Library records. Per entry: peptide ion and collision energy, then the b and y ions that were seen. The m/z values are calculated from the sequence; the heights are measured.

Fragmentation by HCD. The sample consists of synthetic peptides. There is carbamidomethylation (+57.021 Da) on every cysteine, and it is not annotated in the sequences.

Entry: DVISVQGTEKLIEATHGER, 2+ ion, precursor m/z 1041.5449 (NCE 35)
'175.119' '33' y1
'215.103' '100' b2
'304.162' '2' y2
'328.187' '40' b3
'361.183' '16' y3
'415.219' '23' b4
'498.242' '16' y4
'599.290' '10' y5
'670.327' '32' y6
'799.369' '23' y7
'912.453' '22' y8
'1025.537' '17' y9

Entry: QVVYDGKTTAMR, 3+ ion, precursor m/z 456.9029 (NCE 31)
'175.119' '38' y1
'228.134' '11' b2
'306.159' '7' y2
'327.203' '4' b3
'354.197' '7' y6++
'377.197' '22' y3
'382.708' '54' y7++
'440.221' '57' y8++
'478.244' '47' y4
'521.753' '100' y9++
'571.287' '48' y10++
'579.292' '97' y5
'620.821' '4' y11++
'764.408' '18' y7
'879.435' '22' y8
'1042.499' '6' y9

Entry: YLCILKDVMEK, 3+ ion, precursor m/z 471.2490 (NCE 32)
'147.113' '36' y1
'276.155' '22' y2
'277.155' '16' b2
'375.197' '5' y6++
'407.196' '24' y3
'431.739' '7' y7++
'437.185' '16' b3
'488.281' '13' y8++
'506.264' '25' y4
'550.269' '4' b4
'568.296' '100' y9++
'568.796' '50' b9++
'621.291' '43' y5
'624.838' '57' y10++
'749.386' '45' y6
'862.470' '70' y7
'906.475' '3' b7
'975.554' '31' y8
'1005.544' '1' b8
'1135.585' '4' y9
'1136.584' '1' b9